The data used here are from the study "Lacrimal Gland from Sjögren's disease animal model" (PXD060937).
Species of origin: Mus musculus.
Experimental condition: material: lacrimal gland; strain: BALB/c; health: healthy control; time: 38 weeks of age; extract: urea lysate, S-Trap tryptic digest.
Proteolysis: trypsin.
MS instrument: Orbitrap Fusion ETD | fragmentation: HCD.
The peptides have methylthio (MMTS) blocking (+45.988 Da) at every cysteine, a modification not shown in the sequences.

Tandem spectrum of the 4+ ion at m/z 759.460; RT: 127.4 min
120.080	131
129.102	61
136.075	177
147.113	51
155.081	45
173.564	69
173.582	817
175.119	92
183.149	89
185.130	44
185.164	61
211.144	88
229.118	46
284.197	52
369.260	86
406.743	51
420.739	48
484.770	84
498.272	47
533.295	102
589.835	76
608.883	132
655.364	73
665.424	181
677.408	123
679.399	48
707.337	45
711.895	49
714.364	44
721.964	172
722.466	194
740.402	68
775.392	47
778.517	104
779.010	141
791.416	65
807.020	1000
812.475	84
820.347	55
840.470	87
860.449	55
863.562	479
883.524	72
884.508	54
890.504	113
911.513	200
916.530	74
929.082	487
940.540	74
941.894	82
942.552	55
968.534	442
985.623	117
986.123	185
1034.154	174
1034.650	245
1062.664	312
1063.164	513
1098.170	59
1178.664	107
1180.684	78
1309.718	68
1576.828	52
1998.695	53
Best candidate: VIRPPNYAGPLMLGLLLAVIGGLVYLRR (very high, 99%)
Formula: C143H240N38O32S | Theoretical neutral mass: 3033.8042 Da | Share of listed intensity explained: 75% | Species: Mus musculus | Order not fixed by the main ion series: V1-R3, P4-N6, A18-R27
Interpreted peaks: imm Y = 136.075, int(GP) = 155.081, y1 = 175.119, int(PL-CO) = 183.149, int(LA) = 185.130, a2 = 185.164, int(PL) = 211.144, int(LGL) = 284.197, b3 = 369.260, b7^2 = 420.739, b9^2 = 484.770, b10^2 = 533.295, b11^2 = 589.835, y11^2 = 608.883, b12^2 = 655.364, y12^2 = 665.424, b6 = 677.408, b13^2 = 711.895, y13^2 = 721.964, y13^2 M+1 = 722.466, b14^2 = 740.402, y14^2 = 778.517, y15^2 = 807.020, a7 = 812.475, b7 = 840.470, y16^2 = 863.562, b8 = 911.513, y8-NH3 = 916.530, y17^2 = 929.082, a9 = 940.540, b9 = 968.534, y18^2 = 985.623, y18^2 M+1 = 986.123, y19^2 = 1034.154, y19^2 M+1 = 1034.650, y20^2 = 1062.664, y20^2 M+1 = 1063.164, y21^2 = 1098.170, b11 = 1178.664, b12 = 1309.718